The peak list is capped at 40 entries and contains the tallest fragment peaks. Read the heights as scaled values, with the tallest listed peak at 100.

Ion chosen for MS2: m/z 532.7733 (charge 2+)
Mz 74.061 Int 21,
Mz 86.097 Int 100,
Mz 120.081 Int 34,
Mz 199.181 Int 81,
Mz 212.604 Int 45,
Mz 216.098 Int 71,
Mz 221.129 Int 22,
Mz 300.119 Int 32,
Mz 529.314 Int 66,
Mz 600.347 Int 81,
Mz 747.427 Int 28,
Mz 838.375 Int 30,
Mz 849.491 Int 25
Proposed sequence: DTTFASIPGR
Confidence: 0.90
Monoisotopic mass: 1063.5298 Da
Mass error: +2.1 ppm
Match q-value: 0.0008
Neutral mass: 1063.532 Da
Residues whose order the peaks leave open: D1-T3, S6-R10
Fragment matches:
529.314 y(5)
600.347 y(6) +A
747.427 y(7) +F
300.119 b(3)-H2O
74.061 T immonium
86.097 L/I immonium
120.081 F immonium

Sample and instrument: Species sampled: Microbacterium sp. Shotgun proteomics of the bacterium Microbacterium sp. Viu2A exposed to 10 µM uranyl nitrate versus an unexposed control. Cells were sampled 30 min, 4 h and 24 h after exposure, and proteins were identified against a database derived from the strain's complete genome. Sample conditions: strain: Viu2A. The digestion used trypsin. Analysis was carried out on Q Exactive HF.